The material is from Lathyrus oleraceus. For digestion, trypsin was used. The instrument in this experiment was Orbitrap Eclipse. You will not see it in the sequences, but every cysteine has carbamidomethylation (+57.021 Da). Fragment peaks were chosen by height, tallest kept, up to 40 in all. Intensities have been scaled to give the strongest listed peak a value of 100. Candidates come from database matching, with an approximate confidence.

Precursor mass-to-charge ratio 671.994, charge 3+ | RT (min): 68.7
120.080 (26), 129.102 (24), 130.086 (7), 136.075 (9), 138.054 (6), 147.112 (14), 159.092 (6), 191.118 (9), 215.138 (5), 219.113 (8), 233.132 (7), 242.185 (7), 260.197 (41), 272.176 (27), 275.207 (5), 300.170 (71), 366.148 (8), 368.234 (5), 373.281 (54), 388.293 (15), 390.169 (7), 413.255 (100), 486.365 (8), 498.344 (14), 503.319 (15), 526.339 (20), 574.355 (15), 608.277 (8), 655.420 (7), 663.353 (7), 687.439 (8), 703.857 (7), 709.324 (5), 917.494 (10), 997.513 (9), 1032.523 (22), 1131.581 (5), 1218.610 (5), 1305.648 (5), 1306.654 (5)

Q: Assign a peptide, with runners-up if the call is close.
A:
  FAM[Oxidation]LETSSVDDDLAN[Deamidated]LKK: very high

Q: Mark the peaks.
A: 120.08 is Imm-F, 129.10 is y1-18, 1032.52 is y9, 388.29 is y3, 574.36 is y5, 503.32 is y4, 147.11 is y1, 917.49 is y8, 191.12 is a2, 366.15 is b3, 608.28 is b5, 687.44 is y6, 219.11 is b2, 390.17 is internal M[Oxidation]LE, 703.86 is y13^2, 130.09 is y1-17, 275.21 is y2, 709.32 is b6, 1131.58 is y10, 1218.61 is y11, 1306.65 is y12 13C, 1305.65 is y12

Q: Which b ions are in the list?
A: b2, b3, b5 and b6.

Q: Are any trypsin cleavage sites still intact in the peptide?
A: Uncut after K17; total 1.

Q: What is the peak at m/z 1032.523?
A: Identity of m/z 1032.523: y9 - the last 9 residues (DDDLANLKK), charge 1+.